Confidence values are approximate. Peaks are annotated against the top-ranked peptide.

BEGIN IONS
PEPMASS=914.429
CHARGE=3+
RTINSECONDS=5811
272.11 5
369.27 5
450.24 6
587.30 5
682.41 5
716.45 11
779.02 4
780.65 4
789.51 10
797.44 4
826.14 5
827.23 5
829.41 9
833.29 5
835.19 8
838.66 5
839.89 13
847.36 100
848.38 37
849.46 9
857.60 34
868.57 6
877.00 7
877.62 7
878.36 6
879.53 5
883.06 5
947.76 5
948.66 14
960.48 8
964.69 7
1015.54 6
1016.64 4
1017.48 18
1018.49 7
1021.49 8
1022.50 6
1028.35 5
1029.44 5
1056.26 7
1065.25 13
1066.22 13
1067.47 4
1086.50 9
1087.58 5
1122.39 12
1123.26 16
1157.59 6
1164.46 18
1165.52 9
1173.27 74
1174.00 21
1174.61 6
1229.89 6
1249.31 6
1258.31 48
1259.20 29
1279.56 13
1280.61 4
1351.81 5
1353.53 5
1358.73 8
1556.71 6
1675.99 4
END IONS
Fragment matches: y4 450.24, y8 847.36, y9 960.48, y10 1017.48, y11 1164.46, y12 1279.56, y16²⁺ 838.66, y18²⁺ 964.69, y19²⁺ 1021.49, y20²⁺ 1065.25, y21²⁺ 1122.39, y22²⁺ 1173.27, y24²⁺ 1258.31, b15²⁺ 789.51, b8-NH3 797.44, a4 369.27, y16-H2O²⁺ or y8-H2O 829.41, y8 M+1 848.38, y10 M+1 1018.49, y11 M+1 1165.52, y12 M+1 1280.61
Ranked matches:
1. IIGITDSNVDPSLVDFGIPANDDSTK plus a calcium ion in place of two protons (+37.947 Da), site not determined (90%)
Neutral mass: 2740.265 Da

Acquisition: Organisms in this study: Mesomycoplasma hyopneumoniae 232 and Mycoplasma feriruminatoris. Recorded for this sample: strain: 232; material: cells; medium: Hayflick medium without glucose with 0.5% sodium pyruvate; time: 48 h growth. Enzyme used for proteolysis: trypsin. The measurements used LTQ Orbitrap Velos as the mass spectrometer and CID for fragmentation. Expect fragment mass errors of up to 0.5 m/z.